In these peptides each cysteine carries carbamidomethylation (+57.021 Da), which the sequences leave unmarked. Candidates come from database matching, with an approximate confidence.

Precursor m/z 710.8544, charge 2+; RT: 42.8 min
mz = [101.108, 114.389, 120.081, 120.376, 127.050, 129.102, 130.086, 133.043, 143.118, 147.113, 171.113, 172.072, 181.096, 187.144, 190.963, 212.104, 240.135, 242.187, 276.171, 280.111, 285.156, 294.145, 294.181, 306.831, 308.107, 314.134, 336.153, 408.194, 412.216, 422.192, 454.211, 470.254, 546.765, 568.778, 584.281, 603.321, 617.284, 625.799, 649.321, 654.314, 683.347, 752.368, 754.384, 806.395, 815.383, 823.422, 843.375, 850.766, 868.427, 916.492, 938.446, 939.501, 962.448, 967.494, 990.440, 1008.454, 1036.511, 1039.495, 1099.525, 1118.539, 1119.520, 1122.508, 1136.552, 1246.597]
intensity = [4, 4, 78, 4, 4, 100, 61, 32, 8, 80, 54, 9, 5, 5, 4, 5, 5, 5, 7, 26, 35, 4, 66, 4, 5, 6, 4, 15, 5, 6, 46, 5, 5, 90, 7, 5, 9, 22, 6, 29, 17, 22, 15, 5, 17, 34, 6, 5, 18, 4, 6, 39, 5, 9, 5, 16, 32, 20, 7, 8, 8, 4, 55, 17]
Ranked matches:
#1 LGNPTDRNVCFK [high]
PTMs: only the fixed ones
Formula: C60H97N19O19S
Calculated monoisotopic mass: 1419.6929 Da
Share of listed intensity explained: 82%
Cleavages seen: 11 of 11
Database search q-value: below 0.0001
Taxon: Mus musculus
Precursor neutral mass: 1419.694 Da
Peak identities: y1-H2O (129.102), y9 2+ (568.778), y1 (147.113), immonium F (120.081), y2 (294.181), y1-NH3 (130.086), y9 (1136.552), b2 (171.113), y3 (454.211), a9 (939.501), b3 (285.156), y6 (823.422), immonium C(cam) (133.043), y11 2+ (654.314), int(CF-CO) (280.111), y10 2+ (625.799), y8 (1039.495), b8 (868.427), int(PTDRNV) (683.347), b7 (754.384), int(GN) (172.072), y10-NH3 2+ (617.284), b9 (967.494), a2 (143.118), y9-H2O (1118.539), y9-NH3 (1119.520), y2-H2O (276.171), int(PTDRN) (584.281), int(PTD) (314.134), y7 (938.446), y6-NH3 (806.395), y6 2+ (412.216), int(NP) (212.104), int(CF) (308.107), immonium K (101.108)

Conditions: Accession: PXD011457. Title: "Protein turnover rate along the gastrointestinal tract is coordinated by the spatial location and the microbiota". The sample was sourced from Mus musculus. Recorded for this sample: fraction: SAX fraction pH 11. Peptides were produced with trypsin as the protease. Fragmentation by HCD.